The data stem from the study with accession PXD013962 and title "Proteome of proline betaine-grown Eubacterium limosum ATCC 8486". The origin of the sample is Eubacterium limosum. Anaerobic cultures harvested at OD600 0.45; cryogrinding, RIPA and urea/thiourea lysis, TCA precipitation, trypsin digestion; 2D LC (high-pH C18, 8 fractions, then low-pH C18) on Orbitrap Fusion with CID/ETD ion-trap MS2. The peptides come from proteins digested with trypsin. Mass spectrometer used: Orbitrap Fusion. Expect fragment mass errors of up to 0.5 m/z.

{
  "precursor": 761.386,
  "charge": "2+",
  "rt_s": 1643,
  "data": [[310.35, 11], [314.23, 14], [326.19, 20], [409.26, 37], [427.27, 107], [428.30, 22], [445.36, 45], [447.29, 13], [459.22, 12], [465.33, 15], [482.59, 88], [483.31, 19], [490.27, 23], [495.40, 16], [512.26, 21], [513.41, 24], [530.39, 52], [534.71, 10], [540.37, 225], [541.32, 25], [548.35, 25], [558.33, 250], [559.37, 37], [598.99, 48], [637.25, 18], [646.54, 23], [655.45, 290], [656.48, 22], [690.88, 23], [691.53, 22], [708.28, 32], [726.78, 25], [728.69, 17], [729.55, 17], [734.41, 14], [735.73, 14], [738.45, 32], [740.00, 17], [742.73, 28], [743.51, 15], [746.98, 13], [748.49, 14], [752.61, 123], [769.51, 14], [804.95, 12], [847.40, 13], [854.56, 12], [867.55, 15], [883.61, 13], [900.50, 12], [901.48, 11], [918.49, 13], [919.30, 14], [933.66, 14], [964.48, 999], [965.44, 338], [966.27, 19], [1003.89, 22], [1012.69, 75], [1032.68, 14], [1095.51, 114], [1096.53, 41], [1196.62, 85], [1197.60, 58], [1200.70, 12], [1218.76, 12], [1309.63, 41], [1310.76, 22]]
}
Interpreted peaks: y8 (964.48) | y8 13C (965.44) | b6 (655.45) | b5 (558.33) | b5-H2O (540.37) | parent-H2O++ (752.61) | y9 (1095.51) | b4 (427.27) | y8++ (482.59) | y10 (1196.62) | y10 13C (1197.60) | a5 (530.39) | y10++ (598.99) | y11 (1309.63) | y9 13C (1096.53) | b5 13C (559.37) | b4-H2O (409.26) | y6 (738.45) | y9++ (548.35) | y4 (490.27) | y11 13C (1310.76) | b6 13C (656.48) | b4 13C (428.30) | b3 (326.19)
Top hit: VILTMPETM[+15.9949]SVER
Probability: 0.99
Other candidates: none found
Mods: oxidation on M9; Elemental formula: C64H112N16O22S2; Calculated mass: 1520.7579 Da; Explained intensity: 79%; Precursor neutral mass: 1520.757 Da; Order not shown by the fragments: V1-I2, T8-M9, S10-R13